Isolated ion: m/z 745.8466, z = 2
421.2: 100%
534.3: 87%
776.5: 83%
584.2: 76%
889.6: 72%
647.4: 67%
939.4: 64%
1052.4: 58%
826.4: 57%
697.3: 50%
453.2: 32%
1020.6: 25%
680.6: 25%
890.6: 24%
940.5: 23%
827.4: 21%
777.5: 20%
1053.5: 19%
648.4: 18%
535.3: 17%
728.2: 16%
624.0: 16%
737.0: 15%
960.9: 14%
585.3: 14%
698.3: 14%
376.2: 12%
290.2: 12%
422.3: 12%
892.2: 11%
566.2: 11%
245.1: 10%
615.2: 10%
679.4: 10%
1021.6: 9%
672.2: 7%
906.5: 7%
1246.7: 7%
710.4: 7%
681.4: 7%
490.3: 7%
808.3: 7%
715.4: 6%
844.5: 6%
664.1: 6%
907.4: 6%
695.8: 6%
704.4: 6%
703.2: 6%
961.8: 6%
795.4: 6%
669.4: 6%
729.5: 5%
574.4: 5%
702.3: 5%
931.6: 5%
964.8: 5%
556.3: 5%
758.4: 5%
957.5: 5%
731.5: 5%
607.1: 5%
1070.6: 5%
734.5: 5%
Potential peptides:
1. EPDEMLELIMDR	0.98
Molecular formula: C62H103N15O23S2; Monoisotopic mass: 1489.6793 Da; Share of listed intensity explained: 80%; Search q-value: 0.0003; Protein's organism: Bacillus subtilis; Precursor neutral mass: 1489.679 Da; Residues the ladder does not order: E1-E4, D11-R12
Peaks accounted for: 421.2 is y3; 534.3 is y4; 776.5 is y6; 584.2 is b5-H2O; 889.6 is y7; 647.4 is y5; 939.4 is b8-H2O; 1052.4 is b9-H2O; 826.4 is b7-H2O; 697.3 is b6-H2O; 453.2 is b4-H2O; 1020.6 is y8; 890.6 is y7 iso1; 940.5 is b8-H2O iso1; 827.4 is b7-H2O iso1; 777.5 is y6 iso1; 1053.5 is b9-H2O iso1; 648.4 is y5 iso1; 535.3 is y4 iso1; 624.0 is y10-H2O^2; 737.0 is p-H2O^2; 585.3 is b5-H2O iso1; 698.3 is b6-H2O iso1; 290.2 is y2; 422.3 is y3 iso1; 1021.6 is y8 iso1; 1246.7 is y10-H2O; 715.4 is b6; 844.5 is b7; 758.4 is y6-H2O; 957.5 is b8; 1070.6 is b9

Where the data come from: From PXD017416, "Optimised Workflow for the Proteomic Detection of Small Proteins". Sample origin: Bacillus subtilis subsp. subtilis str. 168. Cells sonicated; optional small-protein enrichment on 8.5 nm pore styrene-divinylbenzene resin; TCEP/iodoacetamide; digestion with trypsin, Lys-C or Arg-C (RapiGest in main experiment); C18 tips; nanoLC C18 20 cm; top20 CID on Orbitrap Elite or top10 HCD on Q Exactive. Sample conditions: strain: 168 trp+; material: cells; extract: trypsin digest; method: LTQ Orbitrap Elite, CID. enzyme=trypsin. The method of fragmentation was CID. MS2 resolution: low (0.5 m/z tolerance).